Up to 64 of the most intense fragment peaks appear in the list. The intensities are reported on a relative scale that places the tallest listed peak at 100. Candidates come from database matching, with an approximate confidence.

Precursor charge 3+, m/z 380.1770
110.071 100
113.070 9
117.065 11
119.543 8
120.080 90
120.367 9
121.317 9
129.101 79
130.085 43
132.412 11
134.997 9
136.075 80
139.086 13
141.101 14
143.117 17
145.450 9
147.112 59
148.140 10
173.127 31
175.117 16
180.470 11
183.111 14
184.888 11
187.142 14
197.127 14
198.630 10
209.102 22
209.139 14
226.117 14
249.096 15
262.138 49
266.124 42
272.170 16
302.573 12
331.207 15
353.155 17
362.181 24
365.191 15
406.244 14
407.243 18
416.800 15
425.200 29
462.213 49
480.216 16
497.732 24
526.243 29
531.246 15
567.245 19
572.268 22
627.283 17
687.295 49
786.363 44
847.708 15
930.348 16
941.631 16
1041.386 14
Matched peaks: immonium H = 110.07; a2 = 117.07; immonium F = 120.08; y1-H2O = 129.10; y1-NH3 = 130.09; immonium Y = 136.08; y1 = 147.11; internal AH = 209.10; y2 = 262.14; internal GAH = 266.12; b4 = 353.16; internal GAHV = 365.19; y3 = 425.20; y7^2+ = 462.21; y8^2+ = 497.73; y9^2+ = 526.24; b6 = 567.25; y4 = 572.27; y5 = 687.30; y6 = 786.36
Sequence: SGAHVDFYDK
Probability: 99%
Mods: none | Elemental formula: C51H71N13O17 | Mass error: +0.1 ppm | Share of listed intensity explained: 63% | Bond coverage: 9 of 9 | Organism: Homo sapiens | Order not shown by the fragments: none

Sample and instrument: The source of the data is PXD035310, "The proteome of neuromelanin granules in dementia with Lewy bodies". The sample was sourced from Homo sapiens. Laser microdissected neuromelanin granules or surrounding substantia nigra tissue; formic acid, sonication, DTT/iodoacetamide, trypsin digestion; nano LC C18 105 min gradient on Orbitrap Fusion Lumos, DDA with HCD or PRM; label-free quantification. The enzyme used for digestion was trypsin. Note that the data were acquired on Orbitrap Fusion Lumos with HCD fragmentation.